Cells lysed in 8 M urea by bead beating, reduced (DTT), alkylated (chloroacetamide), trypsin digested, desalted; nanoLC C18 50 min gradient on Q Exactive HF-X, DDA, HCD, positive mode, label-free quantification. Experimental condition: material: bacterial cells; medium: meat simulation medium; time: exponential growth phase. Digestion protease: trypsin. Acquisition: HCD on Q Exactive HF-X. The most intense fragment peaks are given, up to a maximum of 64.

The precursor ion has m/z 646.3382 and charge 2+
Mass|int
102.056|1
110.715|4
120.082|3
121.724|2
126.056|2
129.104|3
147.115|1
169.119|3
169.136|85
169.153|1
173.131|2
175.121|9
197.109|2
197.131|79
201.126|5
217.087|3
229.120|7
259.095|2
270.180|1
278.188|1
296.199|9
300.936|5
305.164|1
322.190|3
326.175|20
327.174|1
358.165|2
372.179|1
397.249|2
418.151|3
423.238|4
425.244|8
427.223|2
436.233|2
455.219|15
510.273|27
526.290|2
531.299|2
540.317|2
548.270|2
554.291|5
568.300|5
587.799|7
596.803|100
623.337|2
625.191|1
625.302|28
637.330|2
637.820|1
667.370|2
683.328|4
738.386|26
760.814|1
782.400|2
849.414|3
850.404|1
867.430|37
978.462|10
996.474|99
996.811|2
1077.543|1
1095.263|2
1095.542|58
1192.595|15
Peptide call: VPVEEIDSTFR, probability 99%
Chemical formula: C57H90N14O20
Calculated monoisotopic mass: 1290.6456 Da
Precursor mass error: +12.6 ppm
Backbone bonds with an ion: 10 of 10
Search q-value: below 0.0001
Organism: Leuconostoc gelidum
Order not shown by the fragments: none
Identified fragments: y1 = 175.121, y2 = 322.190, y3 = 423.238, y4 = 510.273, y5 = 625.302, y6 = 738.386, y7 = 867.430, y8 = 996.474, y9 = 1095.542, y9²⁺ = 548.270, y10 = 1192.595, y10²⁺ = 596.803, b2 = 197.131, b3 = 296.199, b4 = 425.244, b5 = 554.291, b6 = 667.370, b7 = 782.400, y2-NH3 = 305.164, y7-H2O = 849.414, y7-NH3 = 850.404, y8-H2O = 978.462, y9-H2O = 1077.543, y10-H2O²⁺ = 587.799, b3-H2O = 278.188, a2 = 169.136, a4 = 397.249, a5 = 526.290, precursor-H2O²⁺ = 637.330, precursor-NH3²⁺ = 637.820, int(VE-CO) = 201.126, int(VE) = 229.120, int(EE) = 259.095, int(PVE) = 326.175, int(VEE) = 358.165, int(EEI) = 372.179, int(PVEE) = 455.219, int(PVEEI) = 568.300, int(PVEEID) = 683.328, imm. E = 102.056, imm. F = 120.082